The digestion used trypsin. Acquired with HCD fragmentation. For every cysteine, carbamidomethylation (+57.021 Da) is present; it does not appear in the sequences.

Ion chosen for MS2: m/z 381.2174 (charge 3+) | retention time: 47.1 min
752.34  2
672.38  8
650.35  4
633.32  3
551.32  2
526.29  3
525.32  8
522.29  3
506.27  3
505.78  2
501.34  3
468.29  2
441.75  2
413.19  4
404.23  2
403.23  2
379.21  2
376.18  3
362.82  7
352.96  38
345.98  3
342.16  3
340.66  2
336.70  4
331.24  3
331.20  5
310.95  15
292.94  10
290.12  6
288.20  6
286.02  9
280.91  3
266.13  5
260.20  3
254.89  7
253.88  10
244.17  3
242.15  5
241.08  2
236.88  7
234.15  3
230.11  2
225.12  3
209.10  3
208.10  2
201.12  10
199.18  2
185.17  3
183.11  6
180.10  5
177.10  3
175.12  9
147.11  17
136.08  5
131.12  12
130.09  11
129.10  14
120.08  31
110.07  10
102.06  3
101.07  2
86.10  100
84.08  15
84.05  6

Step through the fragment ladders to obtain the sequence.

Given a precursor m/z of 381.2174 and a charge of 3+, the neutral mass equals 1140.630 Da.

y series read C-terminus first; origin at water plus a proton (19.018):
y1 147.11: +128.09 = K
y2 260.20: +113.09 = L/I
y3 331.24: +71.04 = A
y4 468.29: +137.05 = H
y5 525.32: +57.03 = G
y6 672.38: +147.06 = F
From the last y ion to the intact peptide (MH+): 469.26 = residues left unassigned

From these steps alone: <gap 469.26>FGHALK. L = Leu or Ile.

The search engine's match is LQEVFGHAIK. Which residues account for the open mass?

Gap 469.26 -> LQEV (469.254)
Its calculated mass is 1140.629 Da, and the precursor gives 1140.630.

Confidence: confident, 99%
Explained peaks:
147.11 → y1
260.20 → y2
331.24 → y3
468.29 → y4
525.32 → y5
672.38 → y6
336.70 → y6^2+
242.15 → b2
129.10 → y1-18
130.09 → y1-17
441.75 → y8-18^2+
505.78 → y9-18^2+
225.12 → b2-17
209.10 → int. HA
266.13 → int. GHA
342.16 → int. FGH
379.21 → int. GHAI
413.19 → int. FGHA
84.05 → immonium E-18
84.08 → immonium K-17
86.10 → immonium L/I
101.07 → immonium Q
102.06 → immonium E
110.07 → immonium H
120.08 → immonium F